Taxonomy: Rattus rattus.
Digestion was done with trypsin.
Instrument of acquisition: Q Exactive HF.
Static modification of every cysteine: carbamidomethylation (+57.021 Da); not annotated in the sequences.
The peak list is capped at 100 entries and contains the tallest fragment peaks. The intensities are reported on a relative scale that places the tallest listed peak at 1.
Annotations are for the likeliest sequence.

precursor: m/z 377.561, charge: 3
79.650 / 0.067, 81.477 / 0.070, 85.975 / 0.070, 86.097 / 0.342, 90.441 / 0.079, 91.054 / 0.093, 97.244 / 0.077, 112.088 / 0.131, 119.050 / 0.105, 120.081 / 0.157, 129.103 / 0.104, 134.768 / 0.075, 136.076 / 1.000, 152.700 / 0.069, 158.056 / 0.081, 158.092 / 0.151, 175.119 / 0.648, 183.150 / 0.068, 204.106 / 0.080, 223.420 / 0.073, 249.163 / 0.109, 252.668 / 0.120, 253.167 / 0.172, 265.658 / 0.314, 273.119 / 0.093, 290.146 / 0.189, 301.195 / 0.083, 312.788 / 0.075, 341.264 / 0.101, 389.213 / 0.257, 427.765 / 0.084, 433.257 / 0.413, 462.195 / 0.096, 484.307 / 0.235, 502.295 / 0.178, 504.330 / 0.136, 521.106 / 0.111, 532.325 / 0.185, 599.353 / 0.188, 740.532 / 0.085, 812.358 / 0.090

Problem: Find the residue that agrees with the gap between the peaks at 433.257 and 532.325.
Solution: Peak-to-peak difference 99.068; matches valine (V), residue mass 99.068.

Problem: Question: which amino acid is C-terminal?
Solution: That is arginine (R).

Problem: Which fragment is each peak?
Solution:
86.097	imm L/I
112.088	imm R-NH3
136.076	imm Y
158.092	y(1)-NH3
175.119	y(1)
249.163	a(2)
273.119	y(2)-NH3
290.146	y(2)
389.213	y(3)
427.765	y(7)²⁺
433.257	b(3)
484.307	y(8)²⁺
502.295	y(4)
504.330	a(4)
532.325	b(4)
599.353	y(5)

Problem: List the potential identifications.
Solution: YLRVPLVDR
Confidence: 99%
Lower-ranked matches: none

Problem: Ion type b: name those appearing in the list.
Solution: b3 and b4.

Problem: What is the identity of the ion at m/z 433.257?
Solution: The annotation at m/z 433.257 is b(3), which stands for the first 3 residues (YLR), charge 1+.

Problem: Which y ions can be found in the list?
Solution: y1, y2, y3, y4, y5, y7 and y8.